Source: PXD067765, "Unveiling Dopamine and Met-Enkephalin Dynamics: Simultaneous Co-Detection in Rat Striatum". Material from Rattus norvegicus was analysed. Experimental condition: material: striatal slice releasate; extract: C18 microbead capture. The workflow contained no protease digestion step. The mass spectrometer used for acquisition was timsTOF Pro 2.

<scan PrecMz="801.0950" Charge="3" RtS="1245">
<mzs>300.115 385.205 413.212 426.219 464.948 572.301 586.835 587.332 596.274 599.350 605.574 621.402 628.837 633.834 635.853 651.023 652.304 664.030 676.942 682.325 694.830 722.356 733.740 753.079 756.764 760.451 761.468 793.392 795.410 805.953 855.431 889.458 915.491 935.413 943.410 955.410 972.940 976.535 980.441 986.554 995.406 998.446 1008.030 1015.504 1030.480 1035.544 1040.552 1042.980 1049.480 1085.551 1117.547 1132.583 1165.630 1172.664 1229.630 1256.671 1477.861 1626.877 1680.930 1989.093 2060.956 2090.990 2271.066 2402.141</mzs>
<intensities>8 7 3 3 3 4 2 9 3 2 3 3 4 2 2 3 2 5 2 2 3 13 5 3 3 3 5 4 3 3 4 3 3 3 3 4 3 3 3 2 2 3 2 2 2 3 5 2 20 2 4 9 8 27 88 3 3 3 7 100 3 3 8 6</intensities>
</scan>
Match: SDPIPGAKPLPVPPELAPFVGRM[Oxidation]
Match confidence: highly likely
Other contenders: SDPIPGAKPLPVPPELAP[Oxidation]FVGRM, less likely
Too few site-determining ions to place the modification firmly.
Modified residues: oxidation on M23
Formula: C111H177N27O30S
Theoretical neutral mass: 2400.2875 Da
Intensity explained: 64%
Backbone bonds with an ion: 10 of 22
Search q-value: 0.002
Species: Rattus norvegicus
Order taken from the database: S1-D2, P5-L10, P11-V12, E15-L16, P18-G21, R22-M23
Assigned peaks (first sequence):
  300.12 b3+
  385.21 a4+
  413.21 b4+
  586.84 b12++
  722.36 y6+
  733.74 y21+++
  793.39 y7+
  795.41 p-NH3+++
  889.46 y8-NH3+
  976.54 b10+
  986.55 y19-NH3++
  1035.54 y9+
  1040.55 b21++
  1132.58 y10+
  1165.63 y11-CH4SO+
  1172.66 b12+
  1229.63 y11+
  1477.86 b15-H2O+
  1989.09 y19+